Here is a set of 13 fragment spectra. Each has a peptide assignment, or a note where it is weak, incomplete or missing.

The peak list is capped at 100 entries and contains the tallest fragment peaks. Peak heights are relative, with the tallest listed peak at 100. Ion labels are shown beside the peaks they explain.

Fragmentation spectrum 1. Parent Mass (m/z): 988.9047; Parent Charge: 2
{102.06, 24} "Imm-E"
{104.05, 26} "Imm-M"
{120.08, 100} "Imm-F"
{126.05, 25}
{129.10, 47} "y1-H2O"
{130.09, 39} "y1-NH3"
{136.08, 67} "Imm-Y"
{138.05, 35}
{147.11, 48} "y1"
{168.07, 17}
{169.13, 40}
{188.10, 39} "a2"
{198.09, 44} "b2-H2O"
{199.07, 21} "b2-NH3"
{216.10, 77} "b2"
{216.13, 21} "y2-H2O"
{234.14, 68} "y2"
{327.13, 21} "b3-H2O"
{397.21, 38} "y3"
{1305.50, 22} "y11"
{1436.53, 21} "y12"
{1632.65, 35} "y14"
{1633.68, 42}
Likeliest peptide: NTEPVMDSDGSFFMYSK and a sodium ion in place of a proton (+21.982 Da), position not fixed by the fragments
Conf.: 40%

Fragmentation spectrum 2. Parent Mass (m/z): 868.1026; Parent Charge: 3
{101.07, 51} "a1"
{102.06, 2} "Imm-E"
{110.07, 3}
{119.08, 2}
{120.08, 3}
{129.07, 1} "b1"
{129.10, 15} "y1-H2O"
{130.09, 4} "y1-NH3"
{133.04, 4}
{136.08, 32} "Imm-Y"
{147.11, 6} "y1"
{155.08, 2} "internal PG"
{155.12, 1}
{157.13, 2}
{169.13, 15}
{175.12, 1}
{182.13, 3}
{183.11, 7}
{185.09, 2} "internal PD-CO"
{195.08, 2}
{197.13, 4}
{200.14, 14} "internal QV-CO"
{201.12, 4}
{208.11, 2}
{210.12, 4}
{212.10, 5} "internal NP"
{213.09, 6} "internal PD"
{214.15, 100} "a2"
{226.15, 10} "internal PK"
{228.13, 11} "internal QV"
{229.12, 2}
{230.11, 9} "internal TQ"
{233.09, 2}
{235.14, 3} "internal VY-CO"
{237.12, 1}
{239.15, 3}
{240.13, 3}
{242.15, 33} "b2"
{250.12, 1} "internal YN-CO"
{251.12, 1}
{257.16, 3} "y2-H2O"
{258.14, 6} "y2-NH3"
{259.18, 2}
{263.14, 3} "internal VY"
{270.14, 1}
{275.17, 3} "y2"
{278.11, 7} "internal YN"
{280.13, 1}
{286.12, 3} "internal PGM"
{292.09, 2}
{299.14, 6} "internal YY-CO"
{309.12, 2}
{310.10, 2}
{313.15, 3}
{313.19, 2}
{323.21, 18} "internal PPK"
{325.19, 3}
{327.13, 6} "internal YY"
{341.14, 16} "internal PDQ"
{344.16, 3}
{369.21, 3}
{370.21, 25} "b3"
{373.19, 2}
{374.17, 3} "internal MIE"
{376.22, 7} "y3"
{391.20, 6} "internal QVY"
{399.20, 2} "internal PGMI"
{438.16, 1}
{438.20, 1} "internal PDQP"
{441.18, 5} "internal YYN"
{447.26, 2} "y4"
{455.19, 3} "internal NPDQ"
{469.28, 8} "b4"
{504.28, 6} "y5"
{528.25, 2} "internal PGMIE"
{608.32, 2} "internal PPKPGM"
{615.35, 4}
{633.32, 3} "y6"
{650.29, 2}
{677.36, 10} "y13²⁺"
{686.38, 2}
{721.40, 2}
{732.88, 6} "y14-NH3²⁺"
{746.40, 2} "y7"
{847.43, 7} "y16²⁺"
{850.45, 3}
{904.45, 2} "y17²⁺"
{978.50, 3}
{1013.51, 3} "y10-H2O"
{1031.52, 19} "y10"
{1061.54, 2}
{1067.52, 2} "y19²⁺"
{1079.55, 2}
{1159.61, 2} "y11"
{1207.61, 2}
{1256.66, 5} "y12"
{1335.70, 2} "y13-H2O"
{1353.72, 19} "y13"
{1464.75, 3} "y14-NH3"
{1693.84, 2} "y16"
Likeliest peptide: [Carbamidomethyl]-AIQVYYNPDQPPKPGMIEGATQK
Conf.: 85%

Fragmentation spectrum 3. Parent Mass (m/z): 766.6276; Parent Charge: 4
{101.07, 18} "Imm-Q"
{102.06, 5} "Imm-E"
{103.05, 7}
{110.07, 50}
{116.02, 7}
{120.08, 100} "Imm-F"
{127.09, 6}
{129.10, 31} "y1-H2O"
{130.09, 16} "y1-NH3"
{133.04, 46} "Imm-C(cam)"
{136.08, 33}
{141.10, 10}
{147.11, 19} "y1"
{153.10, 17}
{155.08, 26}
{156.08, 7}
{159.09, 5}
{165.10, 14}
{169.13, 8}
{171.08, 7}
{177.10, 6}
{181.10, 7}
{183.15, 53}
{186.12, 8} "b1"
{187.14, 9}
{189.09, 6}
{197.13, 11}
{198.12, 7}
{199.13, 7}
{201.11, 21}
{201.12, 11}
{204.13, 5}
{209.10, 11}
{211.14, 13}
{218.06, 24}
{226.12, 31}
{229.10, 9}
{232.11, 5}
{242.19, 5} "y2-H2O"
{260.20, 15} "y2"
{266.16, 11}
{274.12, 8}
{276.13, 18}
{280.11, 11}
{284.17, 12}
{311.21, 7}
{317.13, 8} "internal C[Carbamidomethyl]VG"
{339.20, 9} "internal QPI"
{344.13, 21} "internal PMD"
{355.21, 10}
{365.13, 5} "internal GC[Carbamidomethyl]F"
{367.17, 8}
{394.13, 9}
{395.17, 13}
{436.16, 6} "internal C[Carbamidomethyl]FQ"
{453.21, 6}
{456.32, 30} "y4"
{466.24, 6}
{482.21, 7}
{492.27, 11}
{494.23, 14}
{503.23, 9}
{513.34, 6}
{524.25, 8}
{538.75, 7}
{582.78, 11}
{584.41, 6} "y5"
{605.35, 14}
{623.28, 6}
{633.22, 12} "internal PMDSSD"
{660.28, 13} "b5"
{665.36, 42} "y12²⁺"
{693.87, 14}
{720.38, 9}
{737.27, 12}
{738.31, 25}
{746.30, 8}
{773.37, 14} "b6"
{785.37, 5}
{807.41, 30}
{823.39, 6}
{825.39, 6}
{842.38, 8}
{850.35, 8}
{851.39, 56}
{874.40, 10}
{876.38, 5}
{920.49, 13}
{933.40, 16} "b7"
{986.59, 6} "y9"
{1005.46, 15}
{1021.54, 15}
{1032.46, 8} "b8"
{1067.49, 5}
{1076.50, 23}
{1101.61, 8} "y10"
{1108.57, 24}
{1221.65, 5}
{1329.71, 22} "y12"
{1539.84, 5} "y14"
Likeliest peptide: [Carbamidomethyl]-KTEEDLC[Carbamidomethyl]VGC[Carbamidomethyl]FQPIPMDSSDLKPVLK
Conf.: 25%
Lower-ranked matches: K[Carbamidomethyl]TEEDLC[Carbamidomethyl]VGC[Carbamidomethyl]FQPIPMDSSDLKPVLK, probability 5%

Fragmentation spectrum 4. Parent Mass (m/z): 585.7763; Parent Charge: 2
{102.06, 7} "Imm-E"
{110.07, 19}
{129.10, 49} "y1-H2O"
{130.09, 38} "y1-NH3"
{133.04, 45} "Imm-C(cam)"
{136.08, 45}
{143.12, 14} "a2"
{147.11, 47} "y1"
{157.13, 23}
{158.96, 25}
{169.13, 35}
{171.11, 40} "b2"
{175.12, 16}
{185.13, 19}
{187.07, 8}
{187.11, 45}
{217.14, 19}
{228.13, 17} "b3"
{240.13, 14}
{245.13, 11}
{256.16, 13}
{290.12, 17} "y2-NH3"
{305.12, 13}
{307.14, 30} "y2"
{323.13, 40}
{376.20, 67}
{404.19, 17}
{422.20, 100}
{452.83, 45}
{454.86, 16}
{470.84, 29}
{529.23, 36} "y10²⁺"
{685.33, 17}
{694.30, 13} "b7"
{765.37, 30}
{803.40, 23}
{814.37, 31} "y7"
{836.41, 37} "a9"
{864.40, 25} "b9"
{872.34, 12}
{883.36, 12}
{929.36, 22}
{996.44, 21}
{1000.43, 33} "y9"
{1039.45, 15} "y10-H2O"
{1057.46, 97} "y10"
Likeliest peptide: LGGEEVSVAC[Carbamidomethyl]K, carrying a sodium ion in place of a proton (+21.982 Da) at an undetermined site
Conf.: 90%

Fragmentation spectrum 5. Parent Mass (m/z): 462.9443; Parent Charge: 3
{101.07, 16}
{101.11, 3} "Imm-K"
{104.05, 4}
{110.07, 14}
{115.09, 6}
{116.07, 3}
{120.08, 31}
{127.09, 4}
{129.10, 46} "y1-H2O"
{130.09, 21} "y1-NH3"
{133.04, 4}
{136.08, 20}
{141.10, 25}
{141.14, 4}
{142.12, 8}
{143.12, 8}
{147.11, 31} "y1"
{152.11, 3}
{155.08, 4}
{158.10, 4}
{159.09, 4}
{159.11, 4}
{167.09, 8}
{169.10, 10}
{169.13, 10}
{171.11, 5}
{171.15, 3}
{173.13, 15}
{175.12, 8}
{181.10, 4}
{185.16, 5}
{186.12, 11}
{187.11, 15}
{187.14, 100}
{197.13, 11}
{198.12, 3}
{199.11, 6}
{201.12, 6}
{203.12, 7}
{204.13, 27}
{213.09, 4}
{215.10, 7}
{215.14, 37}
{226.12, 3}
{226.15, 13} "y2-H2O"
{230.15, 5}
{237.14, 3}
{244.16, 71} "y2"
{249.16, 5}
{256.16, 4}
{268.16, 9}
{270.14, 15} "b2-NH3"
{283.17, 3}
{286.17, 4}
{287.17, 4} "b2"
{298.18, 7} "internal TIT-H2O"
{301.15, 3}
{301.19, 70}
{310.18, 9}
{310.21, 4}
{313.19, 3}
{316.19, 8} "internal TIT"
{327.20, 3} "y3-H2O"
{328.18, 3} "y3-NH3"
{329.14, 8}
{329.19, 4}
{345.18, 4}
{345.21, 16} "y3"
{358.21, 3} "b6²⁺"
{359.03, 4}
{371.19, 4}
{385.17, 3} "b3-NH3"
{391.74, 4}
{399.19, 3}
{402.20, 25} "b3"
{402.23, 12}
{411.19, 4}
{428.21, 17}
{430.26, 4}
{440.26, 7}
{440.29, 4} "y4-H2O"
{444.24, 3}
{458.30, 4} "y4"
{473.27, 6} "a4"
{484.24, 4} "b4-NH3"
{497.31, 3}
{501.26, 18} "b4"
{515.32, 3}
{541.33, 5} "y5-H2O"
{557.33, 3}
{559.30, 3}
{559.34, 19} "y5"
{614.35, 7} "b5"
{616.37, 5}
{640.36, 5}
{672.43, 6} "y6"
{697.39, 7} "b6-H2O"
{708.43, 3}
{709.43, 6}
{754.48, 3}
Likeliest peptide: [Carbamidomethyl]-TKDVLTITLTPK
Conf.: 60%
Lower-ranked matches: TK[Carbamidomethyl]DVLTITLTPK, probability 10%

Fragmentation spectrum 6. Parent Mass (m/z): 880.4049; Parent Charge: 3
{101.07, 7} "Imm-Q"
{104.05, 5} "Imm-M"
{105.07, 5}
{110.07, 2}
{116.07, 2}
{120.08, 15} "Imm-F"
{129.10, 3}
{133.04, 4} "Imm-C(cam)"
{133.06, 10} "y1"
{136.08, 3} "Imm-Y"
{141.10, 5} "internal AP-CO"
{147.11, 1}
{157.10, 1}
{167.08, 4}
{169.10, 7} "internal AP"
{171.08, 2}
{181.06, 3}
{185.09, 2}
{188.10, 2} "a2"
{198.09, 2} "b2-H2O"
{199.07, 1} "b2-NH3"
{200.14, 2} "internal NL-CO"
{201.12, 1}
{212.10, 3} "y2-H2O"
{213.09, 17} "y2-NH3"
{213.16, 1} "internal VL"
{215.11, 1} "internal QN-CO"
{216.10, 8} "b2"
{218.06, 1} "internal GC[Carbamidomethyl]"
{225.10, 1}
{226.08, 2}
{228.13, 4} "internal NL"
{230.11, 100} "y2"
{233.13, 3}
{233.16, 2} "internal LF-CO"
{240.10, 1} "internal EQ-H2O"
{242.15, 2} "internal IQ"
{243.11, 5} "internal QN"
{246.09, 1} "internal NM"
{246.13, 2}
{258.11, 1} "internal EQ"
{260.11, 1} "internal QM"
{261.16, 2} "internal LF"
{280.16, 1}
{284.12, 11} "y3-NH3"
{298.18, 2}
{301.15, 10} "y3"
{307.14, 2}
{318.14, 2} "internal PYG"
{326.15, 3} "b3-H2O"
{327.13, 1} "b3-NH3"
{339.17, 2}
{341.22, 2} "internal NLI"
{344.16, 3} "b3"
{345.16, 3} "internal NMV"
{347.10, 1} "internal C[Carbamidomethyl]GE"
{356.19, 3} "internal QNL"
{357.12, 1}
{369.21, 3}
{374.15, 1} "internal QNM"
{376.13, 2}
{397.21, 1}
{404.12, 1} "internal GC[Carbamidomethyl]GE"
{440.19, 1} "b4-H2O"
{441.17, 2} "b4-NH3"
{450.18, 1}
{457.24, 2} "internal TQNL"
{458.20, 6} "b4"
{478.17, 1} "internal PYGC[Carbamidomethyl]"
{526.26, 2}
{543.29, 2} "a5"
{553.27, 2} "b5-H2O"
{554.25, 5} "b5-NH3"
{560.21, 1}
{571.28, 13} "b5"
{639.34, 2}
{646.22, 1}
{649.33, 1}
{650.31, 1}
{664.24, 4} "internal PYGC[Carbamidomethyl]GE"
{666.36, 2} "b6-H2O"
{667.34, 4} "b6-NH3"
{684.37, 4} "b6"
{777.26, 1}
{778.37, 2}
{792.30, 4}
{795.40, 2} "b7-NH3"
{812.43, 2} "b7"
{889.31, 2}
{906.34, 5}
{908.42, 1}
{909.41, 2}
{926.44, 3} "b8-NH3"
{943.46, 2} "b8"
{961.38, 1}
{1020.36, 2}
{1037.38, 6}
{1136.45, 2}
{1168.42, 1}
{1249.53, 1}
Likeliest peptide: NTQNLIQMPYGC[Carbamidomethyl]GEQNMVLFAPN
Conf.: 90%

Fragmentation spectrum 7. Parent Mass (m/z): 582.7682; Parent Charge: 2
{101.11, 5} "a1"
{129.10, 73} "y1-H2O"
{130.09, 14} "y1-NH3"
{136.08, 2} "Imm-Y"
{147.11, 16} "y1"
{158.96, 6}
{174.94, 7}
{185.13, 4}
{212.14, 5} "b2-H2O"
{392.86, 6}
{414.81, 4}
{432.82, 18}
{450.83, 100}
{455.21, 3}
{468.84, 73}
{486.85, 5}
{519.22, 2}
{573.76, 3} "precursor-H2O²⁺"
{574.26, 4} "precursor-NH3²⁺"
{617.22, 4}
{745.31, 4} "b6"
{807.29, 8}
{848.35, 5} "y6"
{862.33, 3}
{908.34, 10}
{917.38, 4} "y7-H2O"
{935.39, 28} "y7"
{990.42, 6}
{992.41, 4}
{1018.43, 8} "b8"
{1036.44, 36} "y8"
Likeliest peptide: KTSYQDC[Carbamidomethyl]IK, carrying a sodium ion in place of a proton (+21.982 Da) at an undetermined site
Conf.: 90%

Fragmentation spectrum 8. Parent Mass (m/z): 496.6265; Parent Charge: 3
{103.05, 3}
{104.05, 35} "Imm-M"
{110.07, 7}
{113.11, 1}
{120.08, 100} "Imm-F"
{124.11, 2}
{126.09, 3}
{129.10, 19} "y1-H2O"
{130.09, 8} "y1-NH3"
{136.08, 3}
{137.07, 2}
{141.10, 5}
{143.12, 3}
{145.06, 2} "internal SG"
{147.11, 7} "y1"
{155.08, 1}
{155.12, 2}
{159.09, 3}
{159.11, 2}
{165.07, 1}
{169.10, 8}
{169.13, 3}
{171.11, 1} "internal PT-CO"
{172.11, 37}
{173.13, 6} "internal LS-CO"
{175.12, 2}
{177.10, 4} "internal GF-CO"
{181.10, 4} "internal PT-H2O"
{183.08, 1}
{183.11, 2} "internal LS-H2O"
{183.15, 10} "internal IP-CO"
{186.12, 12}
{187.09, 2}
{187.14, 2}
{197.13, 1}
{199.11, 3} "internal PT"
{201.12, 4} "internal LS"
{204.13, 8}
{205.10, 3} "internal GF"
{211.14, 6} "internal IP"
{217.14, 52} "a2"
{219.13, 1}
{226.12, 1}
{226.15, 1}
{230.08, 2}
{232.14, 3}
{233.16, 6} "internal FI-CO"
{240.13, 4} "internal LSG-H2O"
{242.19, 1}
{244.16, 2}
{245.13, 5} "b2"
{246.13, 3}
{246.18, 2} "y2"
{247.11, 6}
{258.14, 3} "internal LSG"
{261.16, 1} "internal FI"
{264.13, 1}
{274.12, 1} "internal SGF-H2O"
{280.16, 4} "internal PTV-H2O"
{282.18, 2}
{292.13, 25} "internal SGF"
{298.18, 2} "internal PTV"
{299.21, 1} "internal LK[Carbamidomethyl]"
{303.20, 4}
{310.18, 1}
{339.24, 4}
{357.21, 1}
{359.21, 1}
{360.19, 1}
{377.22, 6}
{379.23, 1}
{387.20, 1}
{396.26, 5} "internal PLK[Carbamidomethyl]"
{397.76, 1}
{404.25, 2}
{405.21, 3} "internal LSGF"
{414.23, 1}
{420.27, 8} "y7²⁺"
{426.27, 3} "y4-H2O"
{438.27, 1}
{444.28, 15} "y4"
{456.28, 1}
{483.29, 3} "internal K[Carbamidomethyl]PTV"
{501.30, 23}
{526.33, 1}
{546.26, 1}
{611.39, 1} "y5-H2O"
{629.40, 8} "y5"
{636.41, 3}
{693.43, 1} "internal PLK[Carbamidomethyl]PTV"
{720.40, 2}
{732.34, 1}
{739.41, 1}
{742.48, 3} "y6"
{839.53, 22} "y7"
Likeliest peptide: MLSGFIPLK[Carbamidomethyl]PTVK
Conf.: 50%

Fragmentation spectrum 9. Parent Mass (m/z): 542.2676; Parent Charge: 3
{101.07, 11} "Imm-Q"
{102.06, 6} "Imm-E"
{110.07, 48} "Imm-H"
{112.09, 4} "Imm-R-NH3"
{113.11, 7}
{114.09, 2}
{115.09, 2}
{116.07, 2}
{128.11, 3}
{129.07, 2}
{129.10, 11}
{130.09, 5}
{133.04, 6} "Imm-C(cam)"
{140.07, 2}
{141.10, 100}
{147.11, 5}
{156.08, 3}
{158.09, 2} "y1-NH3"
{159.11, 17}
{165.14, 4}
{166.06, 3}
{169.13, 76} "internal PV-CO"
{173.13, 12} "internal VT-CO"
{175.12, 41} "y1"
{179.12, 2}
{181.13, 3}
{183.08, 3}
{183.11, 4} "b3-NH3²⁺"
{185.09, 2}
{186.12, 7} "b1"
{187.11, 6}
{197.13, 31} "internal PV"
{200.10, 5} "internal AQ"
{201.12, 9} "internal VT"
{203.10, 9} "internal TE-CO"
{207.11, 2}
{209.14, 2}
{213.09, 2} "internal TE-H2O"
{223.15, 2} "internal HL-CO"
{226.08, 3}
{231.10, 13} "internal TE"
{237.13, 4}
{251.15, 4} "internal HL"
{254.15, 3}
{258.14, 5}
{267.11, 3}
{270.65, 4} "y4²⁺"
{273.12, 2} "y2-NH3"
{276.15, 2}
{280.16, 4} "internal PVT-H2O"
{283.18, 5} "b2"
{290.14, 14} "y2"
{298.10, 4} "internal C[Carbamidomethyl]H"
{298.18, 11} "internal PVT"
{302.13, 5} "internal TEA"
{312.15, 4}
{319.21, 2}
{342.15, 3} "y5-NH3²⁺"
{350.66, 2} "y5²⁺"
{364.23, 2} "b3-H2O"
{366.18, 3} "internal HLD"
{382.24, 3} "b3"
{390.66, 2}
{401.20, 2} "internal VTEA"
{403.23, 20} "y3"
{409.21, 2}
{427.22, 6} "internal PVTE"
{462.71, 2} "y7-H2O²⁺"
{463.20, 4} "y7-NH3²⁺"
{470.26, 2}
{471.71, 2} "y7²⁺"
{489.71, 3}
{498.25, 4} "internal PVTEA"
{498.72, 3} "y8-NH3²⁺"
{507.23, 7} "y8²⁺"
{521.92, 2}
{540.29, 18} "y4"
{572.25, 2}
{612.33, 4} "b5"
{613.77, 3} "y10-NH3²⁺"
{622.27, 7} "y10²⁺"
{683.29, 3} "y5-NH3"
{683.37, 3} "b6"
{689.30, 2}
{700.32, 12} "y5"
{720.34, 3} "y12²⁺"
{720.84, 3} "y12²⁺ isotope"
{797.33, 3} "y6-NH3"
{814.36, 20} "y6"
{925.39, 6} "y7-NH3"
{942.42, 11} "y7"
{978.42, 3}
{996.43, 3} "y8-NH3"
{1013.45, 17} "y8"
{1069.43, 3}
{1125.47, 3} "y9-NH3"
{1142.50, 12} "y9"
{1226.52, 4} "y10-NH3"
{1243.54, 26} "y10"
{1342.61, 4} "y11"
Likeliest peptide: [Carbamidomethyl]-KPVTEAQNC[Carbamidomethyl]HLDR
Conf.: 85%
Lower-ranked matches: K[Carbamidomethyl]PVTEAQNC[Carbamidomethyl]HLDR, probability 5%

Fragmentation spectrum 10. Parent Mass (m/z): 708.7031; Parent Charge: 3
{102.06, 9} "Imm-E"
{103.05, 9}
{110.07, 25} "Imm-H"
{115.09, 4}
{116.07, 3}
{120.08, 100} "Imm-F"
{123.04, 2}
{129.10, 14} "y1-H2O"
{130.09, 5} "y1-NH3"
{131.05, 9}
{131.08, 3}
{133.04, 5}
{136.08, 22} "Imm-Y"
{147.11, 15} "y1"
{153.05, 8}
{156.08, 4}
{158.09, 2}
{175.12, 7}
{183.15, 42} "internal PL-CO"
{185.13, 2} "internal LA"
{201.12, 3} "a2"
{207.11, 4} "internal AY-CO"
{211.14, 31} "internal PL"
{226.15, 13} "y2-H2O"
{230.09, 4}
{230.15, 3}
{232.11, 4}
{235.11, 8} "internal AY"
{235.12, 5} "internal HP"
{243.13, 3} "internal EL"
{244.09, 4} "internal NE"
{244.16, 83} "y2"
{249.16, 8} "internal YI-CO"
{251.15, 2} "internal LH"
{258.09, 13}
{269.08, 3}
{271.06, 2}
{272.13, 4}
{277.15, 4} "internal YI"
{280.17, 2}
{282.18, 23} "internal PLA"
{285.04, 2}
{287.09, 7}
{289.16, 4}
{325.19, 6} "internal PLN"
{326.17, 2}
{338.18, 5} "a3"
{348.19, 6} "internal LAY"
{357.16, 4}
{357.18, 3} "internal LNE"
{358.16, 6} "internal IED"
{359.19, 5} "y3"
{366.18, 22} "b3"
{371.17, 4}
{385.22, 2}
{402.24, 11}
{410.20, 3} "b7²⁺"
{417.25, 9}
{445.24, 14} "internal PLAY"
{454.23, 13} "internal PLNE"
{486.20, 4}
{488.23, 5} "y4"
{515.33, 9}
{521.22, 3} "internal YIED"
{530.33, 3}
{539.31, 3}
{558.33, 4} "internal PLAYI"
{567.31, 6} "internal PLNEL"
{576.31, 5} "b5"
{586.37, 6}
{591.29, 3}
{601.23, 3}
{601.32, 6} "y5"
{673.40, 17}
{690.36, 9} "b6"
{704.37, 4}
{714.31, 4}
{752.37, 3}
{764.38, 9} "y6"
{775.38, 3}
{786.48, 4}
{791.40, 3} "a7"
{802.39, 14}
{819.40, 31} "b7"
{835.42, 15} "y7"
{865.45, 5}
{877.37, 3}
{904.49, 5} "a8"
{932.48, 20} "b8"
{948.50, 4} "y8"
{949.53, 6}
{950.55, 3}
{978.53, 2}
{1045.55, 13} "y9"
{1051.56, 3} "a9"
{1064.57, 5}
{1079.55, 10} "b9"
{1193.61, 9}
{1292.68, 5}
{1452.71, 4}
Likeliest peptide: N[Deamidated]LHPLNELFPLAYIEDPK
Conf.: 98%

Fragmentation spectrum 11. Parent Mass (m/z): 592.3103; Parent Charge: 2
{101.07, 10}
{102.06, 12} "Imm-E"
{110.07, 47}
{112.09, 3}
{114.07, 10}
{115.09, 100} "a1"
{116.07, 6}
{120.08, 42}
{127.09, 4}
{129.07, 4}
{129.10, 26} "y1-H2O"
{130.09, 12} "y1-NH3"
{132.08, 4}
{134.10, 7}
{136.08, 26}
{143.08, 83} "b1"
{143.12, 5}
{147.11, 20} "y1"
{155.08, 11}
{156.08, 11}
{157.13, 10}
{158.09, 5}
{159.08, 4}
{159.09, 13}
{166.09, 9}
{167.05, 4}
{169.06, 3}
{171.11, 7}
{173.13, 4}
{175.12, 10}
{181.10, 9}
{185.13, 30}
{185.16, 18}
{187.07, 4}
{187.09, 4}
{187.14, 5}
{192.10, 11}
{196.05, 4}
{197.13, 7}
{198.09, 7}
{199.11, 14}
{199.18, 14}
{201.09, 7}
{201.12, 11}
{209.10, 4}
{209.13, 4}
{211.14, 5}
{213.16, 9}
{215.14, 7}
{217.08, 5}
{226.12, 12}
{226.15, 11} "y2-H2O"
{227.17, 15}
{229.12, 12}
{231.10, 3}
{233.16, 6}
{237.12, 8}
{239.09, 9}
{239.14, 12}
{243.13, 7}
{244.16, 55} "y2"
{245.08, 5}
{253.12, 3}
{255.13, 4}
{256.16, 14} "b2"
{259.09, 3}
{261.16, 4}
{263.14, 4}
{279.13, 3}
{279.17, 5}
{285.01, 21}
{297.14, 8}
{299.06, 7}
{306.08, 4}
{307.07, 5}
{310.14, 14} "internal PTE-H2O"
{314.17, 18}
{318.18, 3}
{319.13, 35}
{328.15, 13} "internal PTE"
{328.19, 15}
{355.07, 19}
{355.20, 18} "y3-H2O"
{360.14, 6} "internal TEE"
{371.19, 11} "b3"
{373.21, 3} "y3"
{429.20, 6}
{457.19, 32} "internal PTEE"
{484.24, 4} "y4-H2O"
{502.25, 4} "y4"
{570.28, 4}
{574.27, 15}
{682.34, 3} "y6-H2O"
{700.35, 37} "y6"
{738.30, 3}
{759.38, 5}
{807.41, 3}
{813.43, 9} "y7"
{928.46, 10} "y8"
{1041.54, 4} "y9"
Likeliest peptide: [Carbamyl]-VIDLPTEEPK
Conf.: 90%

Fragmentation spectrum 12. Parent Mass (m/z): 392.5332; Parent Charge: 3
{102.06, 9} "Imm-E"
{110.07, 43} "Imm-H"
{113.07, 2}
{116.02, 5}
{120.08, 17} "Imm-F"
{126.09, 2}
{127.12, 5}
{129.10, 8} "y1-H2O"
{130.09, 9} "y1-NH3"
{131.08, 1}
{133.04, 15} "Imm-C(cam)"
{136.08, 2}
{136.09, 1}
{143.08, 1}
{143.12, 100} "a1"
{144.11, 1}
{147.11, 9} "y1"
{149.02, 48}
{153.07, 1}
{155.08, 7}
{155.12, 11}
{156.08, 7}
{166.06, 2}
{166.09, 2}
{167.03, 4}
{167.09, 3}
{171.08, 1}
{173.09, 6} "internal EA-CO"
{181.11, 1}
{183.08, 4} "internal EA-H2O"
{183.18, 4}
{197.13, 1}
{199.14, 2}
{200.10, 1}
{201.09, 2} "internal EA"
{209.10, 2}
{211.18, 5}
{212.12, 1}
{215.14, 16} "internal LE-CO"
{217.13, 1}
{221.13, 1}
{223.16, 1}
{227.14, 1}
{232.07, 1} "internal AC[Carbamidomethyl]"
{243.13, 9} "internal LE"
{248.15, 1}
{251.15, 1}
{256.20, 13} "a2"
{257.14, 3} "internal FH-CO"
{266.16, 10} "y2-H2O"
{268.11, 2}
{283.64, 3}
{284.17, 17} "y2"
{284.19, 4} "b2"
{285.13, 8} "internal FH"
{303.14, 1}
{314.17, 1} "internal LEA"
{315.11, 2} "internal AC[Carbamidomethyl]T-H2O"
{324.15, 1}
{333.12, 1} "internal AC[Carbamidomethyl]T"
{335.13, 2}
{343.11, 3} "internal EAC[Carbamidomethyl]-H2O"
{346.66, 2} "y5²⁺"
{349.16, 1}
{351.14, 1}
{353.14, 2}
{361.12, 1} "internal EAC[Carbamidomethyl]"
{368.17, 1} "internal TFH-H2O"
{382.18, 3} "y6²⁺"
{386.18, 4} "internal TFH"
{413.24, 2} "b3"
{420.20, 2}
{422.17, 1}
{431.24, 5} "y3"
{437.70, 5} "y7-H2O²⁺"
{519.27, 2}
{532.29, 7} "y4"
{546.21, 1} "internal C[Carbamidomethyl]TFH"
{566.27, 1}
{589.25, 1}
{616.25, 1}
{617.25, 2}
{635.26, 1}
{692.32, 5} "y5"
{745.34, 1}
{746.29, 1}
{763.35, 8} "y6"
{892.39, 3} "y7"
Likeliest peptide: [Carbamidomethyl]-LLEAC[Carbamidomethyl]TFHK
Conf.: 70%

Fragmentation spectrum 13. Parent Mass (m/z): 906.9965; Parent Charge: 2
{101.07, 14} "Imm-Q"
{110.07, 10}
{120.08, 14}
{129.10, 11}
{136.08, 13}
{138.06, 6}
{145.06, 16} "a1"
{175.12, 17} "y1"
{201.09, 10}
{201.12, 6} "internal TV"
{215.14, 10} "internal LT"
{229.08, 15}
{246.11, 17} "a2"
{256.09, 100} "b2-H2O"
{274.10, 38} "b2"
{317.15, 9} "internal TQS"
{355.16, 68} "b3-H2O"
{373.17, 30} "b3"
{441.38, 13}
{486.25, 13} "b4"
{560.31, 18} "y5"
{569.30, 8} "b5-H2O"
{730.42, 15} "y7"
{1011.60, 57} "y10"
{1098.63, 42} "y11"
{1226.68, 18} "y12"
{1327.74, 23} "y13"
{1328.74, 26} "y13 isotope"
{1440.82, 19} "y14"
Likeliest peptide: [Carbamidomethyl]-DTVLTQSPALAVSLGQR
Conf.: 60%
Lower-ranked matches: D[Carbamidomethyl]TVLTQSPALAVSLGQR, probability 10%

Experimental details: The origin of the sample is Rattus norvegicus. Proteins were cut into peptides with trypsin.